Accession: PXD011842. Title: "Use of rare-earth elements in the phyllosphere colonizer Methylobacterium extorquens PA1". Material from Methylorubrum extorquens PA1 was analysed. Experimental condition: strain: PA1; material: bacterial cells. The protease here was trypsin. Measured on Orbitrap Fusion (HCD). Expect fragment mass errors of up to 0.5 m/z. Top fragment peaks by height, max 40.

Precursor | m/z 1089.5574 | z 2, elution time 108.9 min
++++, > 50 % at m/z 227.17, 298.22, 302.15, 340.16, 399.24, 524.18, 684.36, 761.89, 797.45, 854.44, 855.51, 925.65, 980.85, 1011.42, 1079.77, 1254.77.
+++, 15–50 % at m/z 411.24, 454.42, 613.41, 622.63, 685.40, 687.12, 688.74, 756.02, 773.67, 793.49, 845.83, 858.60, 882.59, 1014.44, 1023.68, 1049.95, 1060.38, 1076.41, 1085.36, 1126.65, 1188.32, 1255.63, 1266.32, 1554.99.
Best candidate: APEILTWLEEAAGLREPPEG, probability 99%
Chemical formula: C98H152N24O32
Calculated mass: 2177.1004 Da
Intensity explained: 37%
Bond coverage: 9 of 19
Protein's organism: Methylorubrum extorquens
Measured neutral mass: 2177.100 Da
Ion assignments: 298.22 [b3], 302.15 [y3], 399.24 [y4], 411.24 [b4], 684.36 [y6], 685.40 [y6 M+1], 793.49 [b7-H2O], 797.45 [y7], 854.44 [y8], 925.65 [y9], 1254.77 [y12], 1255.63 [y12 M+1]